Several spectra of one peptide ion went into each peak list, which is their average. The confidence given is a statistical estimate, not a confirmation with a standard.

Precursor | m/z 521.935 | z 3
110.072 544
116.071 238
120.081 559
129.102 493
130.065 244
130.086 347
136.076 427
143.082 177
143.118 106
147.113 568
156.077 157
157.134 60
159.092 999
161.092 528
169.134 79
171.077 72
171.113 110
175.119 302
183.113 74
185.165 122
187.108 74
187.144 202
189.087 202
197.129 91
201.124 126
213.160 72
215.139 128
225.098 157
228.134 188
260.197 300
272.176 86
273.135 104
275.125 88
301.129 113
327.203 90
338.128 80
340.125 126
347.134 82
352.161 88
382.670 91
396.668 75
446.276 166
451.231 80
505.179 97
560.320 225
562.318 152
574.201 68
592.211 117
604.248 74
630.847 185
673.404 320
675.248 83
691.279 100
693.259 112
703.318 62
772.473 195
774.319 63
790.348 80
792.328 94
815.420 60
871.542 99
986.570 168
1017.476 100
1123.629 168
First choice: TSN(deam)HHDVVLNWLK
Match confidence: secure
Also possible: nothing close
PTMs: deamidation on N3 | Formula: C70H106N20O21 | Theoretical neutral mass: 1562.7841 Da | From protein: Peroxiredoxin Bcp (bcp, P0AE52)
Explained peaks:
- immonium W, 159.092
- y_1, 147.113
- immonium H, 110.072
- a_2, 161.092
- y_1-H2O, 129.102
- y_1-NH3, 130.086
- y_5, 673.404
- y_2, 260.197
- y_4, 560.320
- b_2, 189.087
- y_6, 772.473
- LN internal, 228.134
- y_10++, 630.847
- y_9, 1123.629
- y_8, 986.570
- y_3, 446.276
- y_9++, 562.318
- SN(deam)H internal, 340.125
- VL-CO internal, 185.165
- NW internal, 301.129
- b_6, 693.259
- NW-CO internal, 273.135
- y_7, 871.542
- N(deam)HHD internal, 505.179
- b_7, 792.328
- VLN internal, 327.203
- HH internal, 275.125
- HDV internal, 352.161
- b_6-H2O, 675.248
- b_6++, 347.134
- HDVV internal, 451.231
- b_6-H2O++, 338.128
- b_7++, 396.668
- VL internal, 213.160
- b_2-H2O, 171.077
- b_7-H2O, 774.319

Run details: The biological material was derived from Escherichia coli. Which fragmentation method? HCD.